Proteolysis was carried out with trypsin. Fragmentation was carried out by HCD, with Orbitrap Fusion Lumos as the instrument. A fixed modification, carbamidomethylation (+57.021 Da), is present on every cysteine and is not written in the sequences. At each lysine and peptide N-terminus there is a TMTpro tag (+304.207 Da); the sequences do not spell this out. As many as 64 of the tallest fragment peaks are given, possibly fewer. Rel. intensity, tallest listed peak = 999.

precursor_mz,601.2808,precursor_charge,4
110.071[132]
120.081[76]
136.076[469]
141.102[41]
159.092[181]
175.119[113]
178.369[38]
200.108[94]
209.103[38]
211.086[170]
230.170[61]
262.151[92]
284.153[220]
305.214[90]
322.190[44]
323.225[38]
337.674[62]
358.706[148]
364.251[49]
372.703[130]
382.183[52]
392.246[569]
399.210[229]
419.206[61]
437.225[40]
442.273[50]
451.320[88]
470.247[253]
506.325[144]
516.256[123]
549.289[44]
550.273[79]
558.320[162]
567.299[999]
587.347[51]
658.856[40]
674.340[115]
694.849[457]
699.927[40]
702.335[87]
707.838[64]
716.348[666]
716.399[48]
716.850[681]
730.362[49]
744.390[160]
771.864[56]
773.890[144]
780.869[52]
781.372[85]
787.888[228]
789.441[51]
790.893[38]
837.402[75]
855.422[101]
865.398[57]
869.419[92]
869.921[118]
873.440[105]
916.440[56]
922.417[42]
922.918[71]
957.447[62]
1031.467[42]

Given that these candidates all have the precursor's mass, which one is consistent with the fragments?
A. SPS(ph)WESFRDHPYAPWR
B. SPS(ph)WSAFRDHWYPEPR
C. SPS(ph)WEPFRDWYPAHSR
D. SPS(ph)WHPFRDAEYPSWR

C fits best. b and y ions matched to peaks: 4 for A, 4 for B, 13 for C and 5 for D.

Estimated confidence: fairly confident, 90%
Alternative assignments: S(ph)PSWEPFRDWYPAHSR - doubtful, 5%
Peak assignments, assuming the first: {"y1 +R": 175.119, "y2 +S": 262.151, "y3 +H": 399.210, "y3++": 200.108, "y4 +A": 470.247, "y5 +P": 567.299, "y5++": 284.153, "y6 +Y": 730.362, "y7 +W": 916.440, "y8 +D": 1031.467, "y11++ +PFR": 716.348, "y12++ +E": 780.869, "b1 +S": 392.246, "y3-NH3": 382.183, "y5-H2O": 549.289, "y5-NH3": 550.273, "y11-NH3++": 707.838, "y12-H2O++": 771.864, "y13-NH3++": 865.398, "b3-H3PO4": 558.320, "b5-H3PO4": 873.440, "b9-H3PO4++": 694.849, "b10-H3PO4++": 787.888, "b11-H3PO4++": 869.419, "a1": 364.251, "internal AH": 209.103, "internal FRD": 419.206, "internal PFRD": 516.256, "internal PFRDW": 702.335, "imm. H": 110.071, "imm. F": 120.081, "imm. Y": 136.076, "imm. W": 159.092, "whole tag": 305.214, "y11++ isotope": 716.850, "y12++ isotope": 781.372, "b11-H3PO4++ isotope": 869.921}